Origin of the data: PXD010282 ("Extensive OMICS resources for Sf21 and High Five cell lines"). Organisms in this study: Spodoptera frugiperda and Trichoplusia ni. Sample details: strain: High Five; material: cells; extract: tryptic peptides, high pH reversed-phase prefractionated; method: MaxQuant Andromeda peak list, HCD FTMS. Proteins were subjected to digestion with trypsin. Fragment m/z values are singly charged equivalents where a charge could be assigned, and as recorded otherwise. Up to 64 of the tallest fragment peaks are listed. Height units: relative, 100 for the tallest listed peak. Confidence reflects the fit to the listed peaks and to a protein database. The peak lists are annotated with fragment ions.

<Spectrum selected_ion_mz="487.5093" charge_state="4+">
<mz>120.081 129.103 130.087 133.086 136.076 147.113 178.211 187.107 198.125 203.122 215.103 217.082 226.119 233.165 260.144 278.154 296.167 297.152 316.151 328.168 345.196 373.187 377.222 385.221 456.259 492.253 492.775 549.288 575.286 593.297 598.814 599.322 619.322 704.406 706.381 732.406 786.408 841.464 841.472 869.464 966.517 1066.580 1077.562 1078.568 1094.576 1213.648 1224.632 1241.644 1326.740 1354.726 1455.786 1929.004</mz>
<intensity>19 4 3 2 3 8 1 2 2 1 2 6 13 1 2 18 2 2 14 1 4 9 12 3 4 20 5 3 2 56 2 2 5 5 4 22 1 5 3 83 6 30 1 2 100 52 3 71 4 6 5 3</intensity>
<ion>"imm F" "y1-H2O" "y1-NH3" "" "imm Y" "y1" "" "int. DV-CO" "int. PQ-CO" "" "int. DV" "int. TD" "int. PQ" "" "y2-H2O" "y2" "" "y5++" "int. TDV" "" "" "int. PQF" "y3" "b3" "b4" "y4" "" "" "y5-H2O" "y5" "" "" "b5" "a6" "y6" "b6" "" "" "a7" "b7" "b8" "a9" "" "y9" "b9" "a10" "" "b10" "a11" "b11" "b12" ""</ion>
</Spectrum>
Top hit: IRDAYIHPQFITDVMK
Chance of being right: 99%
PTMs: none
Molecular formula: C89H139N23O24S
Monoisotopic mass: 1946.0084 Da
Mass error: -0.2 ppm
Matched intensity: 94%
Cleavages seen: 13 of 15
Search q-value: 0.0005
Neutral mass: 1946.008 Da